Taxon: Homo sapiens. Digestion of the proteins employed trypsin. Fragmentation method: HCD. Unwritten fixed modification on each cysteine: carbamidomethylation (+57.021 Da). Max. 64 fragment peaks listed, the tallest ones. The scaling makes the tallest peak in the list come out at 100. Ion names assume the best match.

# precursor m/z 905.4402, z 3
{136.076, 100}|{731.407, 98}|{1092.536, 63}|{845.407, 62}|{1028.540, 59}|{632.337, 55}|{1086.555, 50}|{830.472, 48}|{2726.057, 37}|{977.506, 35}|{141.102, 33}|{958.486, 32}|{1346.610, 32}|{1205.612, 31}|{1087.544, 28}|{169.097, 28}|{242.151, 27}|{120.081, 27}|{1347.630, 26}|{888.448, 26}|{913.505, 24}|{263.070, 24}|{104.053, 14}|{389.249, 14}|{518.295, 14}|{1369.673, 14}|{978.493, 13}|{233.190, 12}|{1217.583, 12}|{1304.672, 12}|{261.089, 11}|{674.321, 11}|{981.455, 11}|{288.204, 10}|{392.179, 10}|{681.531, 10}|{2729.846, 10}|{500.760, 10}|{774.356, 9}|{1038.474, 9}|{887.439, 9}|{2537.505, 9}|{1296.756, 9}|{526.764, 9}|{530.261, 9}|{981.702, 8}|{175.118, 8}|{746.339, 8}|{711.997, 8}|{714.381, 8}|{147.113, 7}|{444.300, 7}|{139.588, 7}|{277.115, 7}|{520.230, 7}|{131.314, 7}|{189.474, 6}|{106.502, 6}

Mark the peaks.
  175.12 y(1)
  288.20 y(2)
  389.25 y(3)
  518.30 y(4)
  632.34 y(5)
  731.41 y(6)
  830.47 y(7)
  977.51 y(8)
  1092.54 y(9)
  1205.61 y(10)
  169.10 b(2)
  530.26 b(5)
  746.34 b(7)
  845.41 b(8)
  958.49 b(9)
  1086.56 b(10)
  1217.58 b(11)
  1346.61 b(12)
  714.38 y(6)-NH3
  913.51 y(8)-CH4SO
  1028.54 y(9)-CH4SO
  141.10 a(2)
  242.15 int LQ
  261.09 int ME
  263.07 int DM(ox)
  392.18 int YLD
  104.05 M immonium
  136.08 Y immonium

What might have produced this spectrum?
APPTYDTVLQMEYLDM(ox)VVNETLR
Estimated probability: 0.99

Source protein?
Cytochrome P450 3A4 (CYP3A4, P08684), residues 343 to 365.

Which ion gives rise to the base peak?
m/z 136.076, ion Y immonium, the immonium ion of tyrosine.

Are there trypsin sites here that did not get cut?
No missed sites.

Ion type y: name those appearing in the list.
y1, y2, y3, y4, y5, y6, y7, y8, y9 and y10.